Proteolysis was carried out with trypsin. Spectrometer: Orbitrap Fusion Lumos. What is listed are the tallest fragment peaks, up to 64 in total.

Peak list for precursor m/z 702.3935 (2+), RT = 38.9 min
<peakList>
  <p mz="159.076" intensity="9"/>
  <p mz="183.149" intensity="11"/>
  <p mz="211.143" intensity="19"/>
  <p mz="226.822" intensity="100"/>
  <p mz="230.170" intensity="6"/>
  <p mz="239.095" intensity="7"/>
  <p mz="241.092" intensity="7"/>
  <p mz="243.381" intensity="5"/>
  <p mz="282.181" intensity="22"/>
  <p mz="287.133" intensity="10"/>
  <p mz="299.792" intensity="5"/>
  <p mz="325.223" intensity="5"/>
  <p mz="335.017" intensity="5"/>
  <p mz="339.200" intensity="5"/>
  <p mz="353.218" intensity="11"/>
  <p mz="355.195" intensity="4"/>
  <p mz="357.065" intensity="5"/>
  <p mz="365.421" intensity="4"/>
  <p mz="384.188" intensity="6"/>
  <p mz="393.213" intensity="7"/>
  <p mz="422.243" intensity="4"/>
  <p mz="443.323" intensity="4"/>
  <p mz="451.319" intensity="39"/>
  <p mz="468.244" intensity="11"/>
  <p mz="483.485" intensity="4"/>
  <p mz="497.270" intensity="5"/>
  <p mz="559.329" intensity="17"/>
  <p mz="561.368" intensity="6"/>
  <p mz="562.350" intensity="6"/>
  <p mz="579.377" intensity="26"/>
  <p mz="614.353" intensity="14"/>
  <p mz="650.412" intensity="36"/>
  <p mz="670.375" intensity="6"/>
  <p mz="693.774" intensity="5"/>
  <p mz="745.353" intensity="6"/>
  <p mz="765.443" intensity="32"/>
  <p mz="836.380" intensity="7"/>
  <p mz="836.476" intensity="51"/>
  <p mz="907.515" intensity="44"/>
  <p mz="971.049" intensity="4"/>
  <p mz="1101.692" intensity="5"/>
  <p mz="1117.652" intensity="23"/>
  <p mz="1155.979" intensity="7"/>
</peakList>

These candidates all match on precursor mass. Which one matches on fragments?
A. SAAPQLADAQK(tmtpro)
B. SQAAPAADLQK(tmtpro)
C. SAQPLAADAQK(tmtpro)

The answer is C.

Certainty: almost certain
Fragment ions:
m/z 159.076: b2
m/z 183.149: int PL-CO
m/z 211.143: int PL
m/z 282.181: int PLA
m/z 287.133: b3
m/z 339.200: int QPL
m/z 353.218: int PLAA
m/z 384.188: b4
m/z 451.319: y1
m/z 468.244: int PLAAD
m/z 497.270: b5
m/z 559.329: y8++
m/z 561.368: y2-H2O
m/z 562.350: y2-NH3
m/z 579.377: y2
m/z 614.353: y9-H2O++
m/z 650.412: y3
m/z 765.443: y4
m/z 836.476: y5
m/z 907.515: y6
m/z 1117.652: y8